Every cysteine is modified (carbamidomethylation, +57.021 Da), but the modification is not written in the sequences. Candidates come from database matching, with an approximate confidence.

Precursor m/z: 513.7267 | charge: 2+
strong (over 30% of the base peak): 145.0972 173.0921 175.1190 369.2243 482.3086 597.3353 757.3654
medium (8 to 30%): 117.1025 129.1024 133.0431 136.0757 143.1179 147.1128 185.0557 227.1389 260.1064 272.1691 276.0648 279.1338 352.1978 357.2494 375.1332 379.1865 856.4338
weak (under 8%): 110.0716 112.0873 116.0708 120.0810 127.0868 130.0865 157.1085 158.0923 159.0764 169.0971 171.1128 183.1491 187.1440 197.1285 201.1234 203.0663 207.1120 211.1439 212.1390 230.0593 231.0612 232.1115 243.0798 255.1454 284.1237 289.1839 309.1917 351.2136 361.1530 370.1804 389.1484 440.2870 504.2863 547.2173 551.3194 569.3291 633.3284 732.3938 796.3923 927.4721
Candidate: DDYEM[Oxidation]PLK (prob. 0.90)
Elemental formula: C44H67N9O17S
Calculated mass: 1025.4376 Da
Precursor mass error: +1.2 ppm
Matched intensity: 11%
Observed mass: 1025.439 Da
Residues whose order the peaks leave open: P6-L7
Peak identities: y_1 (147.1128); y_3 (357.2494); y_4 (504.2863); y_5 (633.3284); y_6 (796.3923); b_2 (231.0612); y_1-18 (129.1024); y_1-17 (130.0865); y_4-64 (440.2870); y_5-64 (569.3291); y_6-64 (732.3938); a_2 (203.0663); Imm-Y (136.0757)

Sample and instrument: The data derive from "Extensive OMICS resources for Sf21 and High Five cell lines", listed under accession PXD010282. Species in the dataset: Spodoptera frugiperda and Trichoplusia ni. Sample conditions: strain: Sf21; material: cells; extract: tryptic peptides, high pH reversed-phase prefractionated; method: MaxQuant Andromeda peak list, HCD FTMS. Proteins were proteolysed with trypsin. Peaks come from MaxQuant's processed lists, in which most multiply charged fragments are given as 1+.